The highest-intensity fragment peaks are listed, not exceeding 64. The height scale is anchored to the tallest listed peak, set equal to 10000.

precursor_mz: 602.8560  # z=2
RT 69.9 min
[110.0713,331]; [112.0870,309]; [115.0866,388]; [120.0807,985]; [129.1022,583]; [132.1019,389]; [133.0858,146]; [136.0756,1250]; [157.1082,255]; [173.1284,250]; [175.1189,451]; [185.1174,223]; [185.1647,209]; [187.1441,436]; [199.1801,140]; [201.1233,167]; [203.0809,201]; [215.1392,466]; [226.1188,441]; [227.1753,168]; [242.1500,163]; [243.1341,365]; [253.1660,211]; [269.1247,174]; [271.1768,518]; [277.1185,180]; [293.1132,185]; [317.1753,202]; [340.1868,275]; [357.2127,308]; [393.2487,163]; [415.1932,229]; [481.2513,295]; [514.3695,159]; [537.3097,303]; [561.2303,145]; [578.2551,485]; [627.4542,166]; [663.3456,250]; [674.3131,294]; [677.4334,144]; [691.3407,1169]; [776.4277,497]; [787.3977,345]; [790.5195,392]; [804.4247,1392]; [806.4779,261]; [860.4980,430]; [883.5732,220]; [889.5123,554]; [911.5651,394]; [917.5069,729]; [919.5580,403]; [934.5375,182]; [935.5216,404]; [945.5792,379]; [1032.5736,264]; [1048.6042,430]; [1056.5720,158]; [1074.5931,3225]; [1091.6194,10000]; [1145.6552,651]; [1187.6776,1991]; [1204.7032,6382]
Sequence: REEYLLLRL (near certain)
Mass error: -0.1 ppm
Explained intensity: 39%
Bonds covered: 8 of 8
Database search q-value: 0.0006
Residues whose order the peaks leave open: none
Ions assigned: Imm-R-NH3 112.0870, y1 132.1019, Imm-Y 136.0756, b2-NH3 269.1247, y2-NH3 271.1768, b3 415.1932, y4 514.3695, b8²⁺ 537.3097, b4-NH3 561.2303, b4 578.2551, y5 627.4542, a5 663.3456, b5-NH3 674.3131, b5 691.3407, a6 776.4277, b6-NH3 787.3977, y6 790.5195, b6 804.4247, a7 889.5123, b7 917.5069, y7 919.5580, y8 1048.6042, prec 1204.7032

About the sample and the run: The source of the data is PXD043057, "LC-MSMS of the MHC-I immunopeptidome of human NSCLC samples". Sample source (organism): Homo sapiens. Prep note: protease digestion skipped. The instrument was orbitrap.